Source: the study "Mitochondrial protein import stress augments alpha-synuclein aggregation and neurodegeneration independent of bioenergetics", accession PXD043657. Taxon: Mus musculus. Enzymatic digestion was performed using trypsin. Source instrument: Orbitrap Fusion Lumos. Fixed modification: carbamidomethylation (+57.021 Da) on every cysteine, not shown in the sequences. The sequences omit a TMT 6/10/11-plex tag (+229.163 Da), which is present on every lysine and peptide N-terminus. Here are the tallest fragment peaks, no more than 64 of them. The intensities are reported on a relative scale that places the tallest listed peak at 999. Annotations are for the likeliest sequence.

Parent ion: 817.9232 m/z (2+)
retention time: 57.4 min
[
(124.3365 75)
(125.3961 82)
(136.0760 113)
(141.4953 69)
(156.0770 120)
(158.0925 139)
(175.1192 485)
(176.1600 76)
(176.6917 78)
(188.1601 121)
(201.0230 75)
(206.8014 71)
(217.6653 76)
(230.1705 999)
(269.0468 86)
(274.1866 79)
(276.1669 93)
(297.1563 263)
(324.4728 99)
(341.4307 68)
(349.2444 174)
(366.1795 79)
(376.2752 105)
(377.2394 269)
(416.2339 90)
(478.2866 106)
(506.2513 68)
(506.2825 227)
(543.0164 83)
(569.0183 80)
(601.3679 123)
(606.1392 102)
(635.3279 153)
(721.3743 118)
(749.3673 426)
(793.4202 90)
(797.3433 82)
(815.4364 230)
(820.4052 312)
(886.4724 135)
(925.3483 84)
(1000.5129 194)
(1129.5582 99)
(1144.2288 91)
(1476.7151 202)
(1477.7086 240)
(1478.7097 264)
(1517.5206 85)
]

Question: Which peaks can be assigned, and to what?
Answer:
  158.0925 y1-NH3+
  175.1192 y1+
  230.1705 intact tag
  274.1866 y2+
  297.1563 PAQ internal
  349.2444 a1+
  377.2394 b1+
  478.2866 a2+
  506.2825 b2+
  635.3279 b3+
  721.3743 a4+
  749.3673 b4+
  815.4364 y8+
  820.4052 b5+
  886.4724 y9+
  1000.5129 y10+
  1129.5582 y11+

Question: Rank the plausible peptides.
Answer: FEENAPAQSTGVR, very high, 99%

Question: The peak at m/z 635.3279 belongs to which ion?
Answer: At m/z 635.3279 the ion is b3+, which denotes the first 3 residues (FEE), charge 1+.

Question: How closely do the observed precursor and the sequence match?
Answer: Compared with the calculated m/z (817.9204), the error amounts to +3.4 ppm.